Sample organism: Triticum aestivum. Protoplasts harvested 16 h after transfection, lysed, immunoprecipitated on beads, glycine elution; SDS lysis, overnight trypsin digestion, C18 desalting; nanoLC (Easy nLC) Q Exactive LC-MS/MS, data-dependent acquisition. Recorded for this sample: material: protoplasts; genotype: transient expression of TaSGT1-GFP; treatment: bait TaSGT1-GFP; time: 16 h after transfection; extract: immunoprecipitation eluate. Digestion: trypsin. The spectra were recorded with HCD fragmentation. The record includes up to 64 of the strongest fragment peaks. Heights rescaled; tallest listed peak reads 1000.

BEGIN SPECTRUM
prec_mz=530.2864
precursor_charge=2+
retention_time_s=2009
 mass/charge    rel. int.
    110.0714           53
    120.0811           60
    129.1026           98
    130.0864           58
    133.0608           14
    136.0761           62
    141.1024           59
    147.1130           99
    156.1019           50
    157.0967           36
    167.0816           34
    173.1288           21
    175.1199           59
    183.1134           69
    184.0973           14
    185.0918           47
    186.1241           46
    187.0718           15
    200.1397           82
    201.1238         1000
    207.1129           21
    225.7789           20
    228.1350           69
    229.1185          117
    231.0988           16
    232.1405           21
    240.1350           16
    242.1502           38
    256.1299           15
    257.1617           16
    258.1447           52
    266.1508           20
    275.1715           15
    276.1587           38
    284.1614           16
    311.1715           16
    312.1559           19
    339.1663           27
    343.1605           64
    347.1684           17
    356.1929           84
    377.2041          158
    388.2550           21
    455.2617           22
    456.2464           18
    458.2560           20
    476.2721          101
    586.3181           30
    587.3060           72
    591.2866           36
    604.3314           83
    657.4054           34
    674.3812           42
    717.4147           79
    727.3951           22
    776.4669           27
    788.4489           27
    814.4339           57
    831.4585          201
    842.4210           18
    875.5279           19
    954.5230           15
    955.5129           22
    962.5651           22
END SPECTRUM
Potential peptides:
1) DINLQVTEK | high, 99%
Modified residues: none; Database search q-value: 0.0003
Peaks accounted for: {"129.10": "y1-H2O", "130.09": "y1-NH3", "147.11": "y1", "200.14": "internal IN-CO", "201.12": "a2", "228.14": "internal IN", "229.12": "b2", "231.10": "internal TE", "242.15": "internal LQ", "258.14": "y2-H2O", "276.16": "y2", "343.16": "b3", "356.19": "internal NLQ", "377.20": "y3", "455.26": "internal NLQV", "456.25": "b4", "476.27": "y4", "586.32": "y5-H2O", "587.31": "y5-NH3", "604.33": "y5", "717.41": "y6", "814.43": "y7-NH3", "831.46": "y7"}